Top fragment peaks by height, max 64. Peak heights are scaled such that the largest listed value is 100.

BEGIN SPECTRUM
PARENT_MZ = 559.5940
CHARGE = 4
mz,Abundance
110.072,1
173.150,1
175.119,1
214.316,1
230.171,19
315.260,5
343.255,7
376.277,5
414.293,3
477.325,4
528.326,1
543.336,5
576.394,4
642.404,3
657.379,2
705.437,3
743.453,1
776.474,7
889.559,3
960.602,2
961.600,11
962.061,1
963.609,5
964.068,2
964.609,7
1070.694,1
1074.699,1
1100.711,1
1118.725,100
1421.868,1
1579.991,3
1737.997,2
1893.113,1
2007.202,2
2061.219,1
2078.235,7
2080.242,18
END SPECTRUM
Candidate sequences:
* [TMT6plex]-LAQDK[TMT6plex]EEMK[TMT6plex]VK[TMT6plex] - 0.90
Theoretical neutral mass: 2234.3480 Da
Mass error: -0.5 ppm
Matched intensity: 18%
Cleavages seen: 4 of 10
Protein's organism: Homo sapiens
Residues the ladder does not order: Q3-D4, K5-V10
Fragment assignments:
y1 376.277
y10 1893.113
b1 343.255
b2 414.293
b4 657.379
a1 315.260
cleaved tag 230.171

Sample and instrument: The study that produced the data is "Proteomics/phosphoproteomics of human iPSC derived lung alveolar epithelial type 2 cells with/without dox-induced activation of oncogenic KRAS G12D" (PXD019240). Organism: Homo sapiens. Proteolysis was carried out with trypsin. Source instrument: Q Exactive HF-X. Peaks come from MaxQuant's processed lists, in which most multiply charged fragments are given as 1+.